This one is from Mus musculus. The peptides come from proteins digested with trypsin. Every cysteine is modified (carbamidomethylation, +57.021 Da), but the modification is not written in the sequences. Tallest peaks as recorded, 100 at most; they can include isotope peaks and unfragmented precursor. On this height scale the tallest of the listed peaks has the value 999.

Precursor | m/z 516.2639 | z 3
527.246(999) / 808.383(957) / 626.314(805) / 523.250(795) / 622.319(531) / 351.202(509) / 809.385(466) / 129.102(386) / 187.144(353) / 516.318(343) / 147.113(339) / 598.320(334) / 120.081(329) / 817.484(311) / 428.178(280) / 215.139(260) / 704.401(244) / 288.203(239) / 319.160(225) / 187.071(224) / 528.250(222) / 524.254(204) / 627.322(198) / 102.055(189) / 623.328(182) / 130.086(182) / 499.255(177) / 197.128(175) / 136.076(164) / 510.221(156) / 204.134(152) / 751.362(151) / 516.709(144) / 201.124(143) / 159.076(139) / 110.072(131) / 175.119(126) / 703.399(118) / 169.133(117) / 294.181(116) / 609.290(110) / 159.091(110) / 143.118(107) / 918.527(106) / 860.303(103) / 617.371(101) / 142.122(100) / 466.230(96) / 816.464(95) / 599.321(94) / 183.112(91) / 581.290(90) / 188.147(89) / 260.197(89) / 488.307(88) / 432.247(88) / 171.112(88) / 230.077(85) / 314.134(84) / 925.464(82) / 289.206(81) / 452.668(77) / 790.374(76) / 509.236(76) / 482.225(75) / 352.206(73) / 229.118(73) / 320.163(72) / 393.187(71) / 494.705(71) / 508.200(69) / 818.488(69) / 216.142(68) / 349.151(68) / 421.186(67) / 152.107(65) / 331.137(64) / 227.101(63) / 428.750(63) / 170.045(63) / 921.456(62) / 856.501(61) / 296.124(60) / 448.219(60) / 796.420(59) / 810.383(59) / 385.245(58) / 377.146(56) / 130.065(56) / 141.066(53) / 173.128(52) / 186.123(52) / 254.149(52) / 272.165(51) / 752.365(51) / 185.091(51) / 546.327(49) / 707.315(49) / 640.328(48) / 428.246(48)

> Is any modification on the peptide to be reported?
Modifications to report: none.

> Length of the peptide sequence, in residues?
Its length is 15 residues.

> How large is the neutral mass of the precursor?
A neutral mass of 1545.770 Da follows from (m/z − 1.00728) × 3.

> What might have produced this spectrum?
VPSENVLGEVGDGFK, 0.99

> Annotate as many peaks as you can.
102.06 imm. E
120.08 imm. F
129.10 y1-H2O
130.09 y1-NH3
143.12 int LG-CO
147.11 y1
159.08 int GE-CO
169.13 a2
171.11 int LG
185.09 int PS
187.07 int GE
197.13 b2
201.12 int EV-CO
229.12 int EV
230.08 int GDG
294.18 y2
296.12 int PSE-H2O
314.13 int PSE
351.20 y3
352.21 y3 M+1
377.15 int GDGF
428.18 int PSEN
448.22 y4-H2O
466.23 y4
509.24 b5-H2O
510.22 b5-NH3
523.25 y5
524.25 y5 M+1
527.25 b5
528.25 b5 M+1
598.32 a6
599.32 a6 M+1
609.29 b6-NH3
622.32 y6
623.33 y6 M+1
626.31 b6
627.32 b6 M+1
640.33 int PSENVL
751.36 y7
752.37 y7 M+1
790.37 y8-H2O
796.42 b8
808.38 y8
809.39 y8 M+1
810.38 y8 M+2
925.46 b9

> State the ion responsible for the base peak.
The m/z 527.246 peak is b5, meaning the first 5 residues (VPSEN), charge 1+.

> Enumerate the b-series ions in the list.
b2, b5, b6, b8 and b9.

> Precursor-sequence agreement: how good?
Computed m/z 516.2631, giving +1.5 ppm error.